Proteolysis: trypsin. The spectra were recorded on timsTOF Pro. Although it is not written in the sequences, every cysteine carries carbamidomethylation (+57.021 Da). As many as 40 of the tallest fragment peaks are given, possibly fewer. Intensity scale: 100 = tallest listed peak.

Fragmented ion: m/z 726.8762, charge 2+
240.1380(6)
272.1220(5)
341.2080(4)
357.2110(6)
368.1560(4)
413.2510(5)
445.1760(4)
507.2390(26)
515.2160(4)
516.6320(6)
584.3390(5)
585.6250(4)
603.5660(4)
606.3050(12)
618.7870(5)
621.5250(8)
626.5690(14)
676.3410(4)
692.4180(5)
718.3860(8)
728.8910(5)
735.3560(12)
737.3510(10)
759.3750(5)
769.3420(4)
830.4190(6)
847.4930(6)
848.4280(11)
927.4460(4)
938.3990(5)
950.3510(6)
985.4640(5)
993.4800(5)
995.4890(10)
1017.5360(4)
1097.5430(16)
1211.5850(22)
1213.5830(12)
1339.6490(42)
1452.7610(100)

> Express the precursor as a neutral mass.
Taking the proton mass 1.00728 off the m/z and then multiplying by 2 gives 1451.738 Da.

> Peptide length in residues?
It has 13 residues.

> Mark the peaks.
{"y5": 507.2390, "y6": 606.3050, "y7": 735.3560, "y8": 848.4280, "y9": 995.4890, "y11": 1211.5850, "y12": 1339.6490, "b3": 357.2110, "b9": 1017.5360, "b7-NH3": 830.4190}

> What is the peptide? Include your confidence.
1. IKDTFLEVASDSK (0.99)